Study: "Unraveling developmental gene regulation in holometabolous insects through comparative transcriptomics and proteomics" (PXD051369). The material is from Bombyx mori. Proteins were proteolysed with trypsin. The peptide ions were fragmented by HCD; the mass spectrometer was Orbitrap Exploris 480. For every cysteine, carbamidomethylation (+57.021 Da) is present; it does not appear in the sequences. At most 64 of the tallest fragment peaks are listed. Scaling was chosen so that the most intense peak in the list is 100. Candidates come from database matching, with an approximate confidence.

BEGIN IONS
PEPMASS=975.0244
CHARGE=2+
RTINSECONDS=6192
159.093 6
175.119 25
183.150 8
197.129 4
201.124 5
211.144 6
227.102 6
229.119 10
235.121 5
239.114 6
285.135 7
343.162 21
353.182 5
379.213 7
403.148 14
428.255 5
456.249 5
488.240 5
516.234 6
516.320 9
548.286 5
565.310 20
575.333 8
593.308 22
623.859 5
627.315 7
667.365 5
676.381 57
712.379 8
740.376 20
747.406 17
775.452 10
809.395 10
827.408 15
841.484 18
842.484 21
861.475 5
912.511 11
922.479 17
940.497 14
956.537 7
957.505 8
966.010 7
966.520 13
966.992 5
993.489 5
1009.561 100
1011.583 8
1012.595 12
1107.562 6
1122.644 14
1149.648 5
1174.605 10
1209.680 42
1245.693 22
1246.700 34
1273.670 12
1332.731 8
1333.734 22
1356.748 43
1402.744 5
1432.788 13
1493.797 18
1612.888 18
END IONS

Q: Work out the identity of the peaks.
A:
mz,ion
175.119,y1+
379.213,y3+
676.381,y6+
775.452,y7+
912.511,y8+
1009.561,y9+
1122.644,y10+
1209.680,y11+
1356.748,y12+
1493.797,y13+
747.406,y13++
229.119,b2+
343.162,b3+
456.249,b4+
593.308,b5+
740.376,b6+
827.408,b7+
940.497,b8+
1174.605,b10+
1273.670,b11+
809.395,b7-H2O+
922.479,b8-H2O+
201.124,a2+
428.255,a4+
565.310,a5+
712.379,a6+
966.520,prec-NH3++
183.150,int LP-CO
197.129,int VP
211.144,int LP
235.121,int PH
285.135,int HF

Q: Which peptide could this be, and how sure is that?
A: VENLHFSLPHVPSIFGR (near certain, 99%)

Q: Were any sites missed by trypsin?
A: None present.

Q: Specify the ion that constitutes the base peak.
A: The signal at m/z 1009.561 corresponds to y9+, namely the last 9 residues (PHVPSIFGR), charge 1+.

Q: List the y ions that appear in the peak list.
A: y1, y3, y6, y7, y8, y9, y10, y11, y12 and y13.